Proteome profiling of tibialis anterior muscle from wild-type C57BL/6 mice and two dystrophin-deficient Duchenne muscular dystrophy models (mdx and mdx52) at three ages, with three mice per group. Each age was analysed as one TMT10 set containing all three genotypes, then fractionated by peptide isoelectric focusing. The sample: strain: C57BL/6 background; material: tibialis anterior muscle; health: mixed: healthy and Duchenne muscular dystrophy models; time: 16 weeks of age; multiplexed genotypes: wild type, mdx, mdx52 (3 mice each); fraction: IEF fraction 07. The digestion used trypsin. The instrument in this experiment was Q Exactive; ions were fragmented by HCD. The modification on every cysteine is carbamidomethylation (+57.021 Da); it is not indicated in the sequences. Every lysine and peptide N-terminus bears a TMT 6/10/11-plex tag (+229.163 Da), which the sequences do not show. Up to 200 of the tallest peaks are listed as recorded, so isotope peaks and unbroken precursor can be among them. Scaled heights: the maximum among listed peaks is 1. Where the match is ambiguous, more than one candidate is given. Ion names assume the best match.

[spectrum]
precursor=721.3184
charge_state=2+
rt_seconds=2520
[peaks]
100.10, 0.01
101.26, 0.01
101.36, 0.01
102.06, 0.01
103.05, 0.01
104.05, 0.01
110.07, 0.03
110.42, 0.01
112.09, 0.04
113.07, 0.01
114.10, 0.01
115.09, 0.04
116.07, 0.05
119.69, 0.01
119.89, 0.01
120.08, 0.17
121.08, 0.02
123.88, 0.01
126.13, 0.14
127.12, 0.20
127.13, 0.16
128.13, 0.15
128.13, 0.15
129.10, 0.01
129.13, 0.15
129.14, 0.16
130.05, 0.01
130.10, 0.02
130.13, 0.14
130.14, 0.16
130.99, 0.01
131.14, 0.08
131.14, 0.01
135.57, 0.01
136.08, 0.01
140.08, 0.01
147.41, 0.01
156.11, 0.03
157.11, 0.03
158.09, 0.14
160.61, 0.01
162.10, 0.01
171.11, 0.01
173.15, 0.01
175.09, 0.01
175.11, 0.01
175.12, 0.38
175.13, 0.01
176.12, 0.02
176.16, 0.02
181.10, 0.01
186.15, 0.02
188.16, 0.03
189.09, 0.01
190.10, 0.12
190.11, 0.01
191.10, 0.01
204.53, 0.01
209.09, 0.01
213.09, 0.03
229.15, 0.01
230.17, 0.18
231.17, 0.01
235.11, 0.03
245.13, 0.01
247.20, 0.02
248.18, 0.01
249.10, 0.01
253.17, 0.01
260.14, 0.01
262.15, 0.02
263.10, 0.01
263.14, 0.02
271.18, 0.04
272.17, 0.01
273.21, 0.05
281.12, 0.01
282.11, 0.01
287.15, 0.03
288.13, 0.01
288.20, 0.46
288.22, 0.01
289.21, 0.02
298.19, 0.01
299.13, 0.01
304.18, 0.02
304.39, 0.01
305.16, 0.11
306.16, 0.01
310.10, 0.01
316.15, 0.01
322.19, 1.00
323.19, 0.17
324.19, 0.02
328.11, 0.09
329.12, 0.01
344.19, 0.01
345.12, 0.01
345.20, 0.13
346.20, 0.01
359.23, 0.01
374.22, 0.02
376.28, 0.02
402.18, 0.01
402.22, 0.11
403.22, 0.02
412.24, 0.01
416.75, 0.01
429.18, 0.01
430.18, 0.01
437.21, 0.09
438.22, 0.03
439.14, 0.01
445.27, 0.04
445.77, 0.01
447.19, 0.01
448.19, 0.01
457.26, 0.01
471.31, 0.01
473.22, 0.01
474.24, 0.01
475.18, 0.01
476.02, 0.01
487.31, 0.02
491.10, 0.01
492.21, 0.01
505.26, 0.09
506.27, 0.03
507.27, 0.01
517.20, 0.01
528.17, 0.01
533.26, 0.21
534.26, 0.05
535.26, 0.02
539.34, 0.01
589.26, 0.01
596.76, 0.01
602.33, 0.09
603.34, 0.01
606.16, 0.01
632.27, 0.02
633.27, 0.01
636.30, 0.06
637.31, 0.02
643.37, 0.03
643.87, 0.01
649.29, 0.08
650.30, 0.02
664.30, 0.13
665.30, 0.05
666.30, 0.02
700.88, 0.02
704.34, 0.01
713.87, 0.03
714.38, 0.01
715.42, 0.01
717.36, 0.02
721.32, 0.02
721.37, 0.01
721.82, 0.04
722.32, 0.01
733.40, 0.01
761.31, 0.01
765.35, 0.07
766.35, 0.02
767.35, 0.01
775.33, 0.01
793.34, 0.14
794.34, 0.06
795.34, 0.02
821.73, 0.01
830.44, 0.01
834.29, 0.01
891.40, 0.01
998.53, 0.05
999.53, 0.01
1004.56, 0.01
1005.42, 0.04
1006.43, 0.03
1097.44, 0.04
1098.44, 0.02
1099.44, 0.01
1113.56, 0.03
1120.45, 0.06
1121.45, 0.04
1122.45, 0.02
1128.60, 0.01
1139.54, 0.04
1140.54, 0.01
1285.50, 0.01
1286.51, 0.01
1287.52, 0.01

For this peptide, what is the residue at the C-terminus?
R, arginine.

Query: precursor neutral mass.
The expression (m/z − 1.00728) × 2 evaluates to 1440.622 Da.

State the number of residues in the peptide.
10 amino acid residues.

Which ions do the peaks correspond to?
175.12 y1+, 322.19 y2+, 437.21 y3+, 649.29 y5+, 1097.44 y9+, 345.20 b1+, 402.22 b2+, 533.26 b3+, 664.30 b4+, 793.34 b5+, 1005.42 b7+, 1120.45 b8+, 157.11 y1-H2O+, 158.09 y1-NH3+, 304.18 y2-H2O+, 305.16 y2-NH3+, 632.27 y5-NH3+, 316.15 y5-H2O++, 761.31 y6-NH3+, 775.33 b5-H2O+, 374.22 a2+, 505.26 a3+, 636.30 a4+, 765.35 a5+, 721.32 precursor++, 213.09 PD internal, 235.11 DF-CO internal, 263.10 DF internal, 328.11 PDD internal, 475.18 PDDF internal, 102.06 Imm-E, 104.05 Imm-M, 112.09 Imm-R-NH3, 120.08 Imm-F, 230.17 intact tag, 126.13 reporter ion, 127.12 reporter ion, 127.13 reporter ion, 128.13 reporter ion, 128.13 reporter ion, 129.13 reporter ion, 129.14 reporter ion, 130.13 reporter ion, 130.14 reporter ion, 131.14 reporter ion, 131.14 reporter ion, 121.08 Imm-F 13C, 176.12 y1+ 13C, 231.17 intact tag 13C, 306.16 y2-NH3+ 13C, 323.19 y2+ 13C, 324.19 y2+ 13C2, 329.12 PDD internal 13C, 346.20 b1+ 13C, 403.22 b2+ 13C, 438.22 y3+ 13C, 506.27 a3+ 13C, 507.27 a3+ 13C2, 534.26 b3+ 13C, 633.27 y5-NH3+ 13C, 637.31 a4+ 13C, 650.30 y5+ 13C, 665.30 b4+ 13C, 721.82 precursor++ 13C, 722.32 precursor++ 13C2, 766.35 a5+ 13C, 767.35 a5+ 13C2, 794.34 b5+ 13C, 795.34 b5+ 13C2, 1006.43 b7+ 13C, 1098.44 y9+ 13C, 1121.45 b8+ 13C, 1122.45 b8+ 13C2

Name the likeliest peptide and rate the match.
N(+0.98)GMMEPDDFR - 99%

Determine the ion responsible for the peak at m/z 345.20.
m/z 345.20 corresponds to b1+, i.e. the first residue (N), charge 1+.

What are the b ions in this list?
b1, b2, b3, b4, b5, b7 and b8.

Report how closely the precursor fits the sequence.
Referenced to the computed m/z of 721.3181, the error is +0.4 ppm.

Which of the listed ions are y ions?
y1, y2, y3, y5 and y9.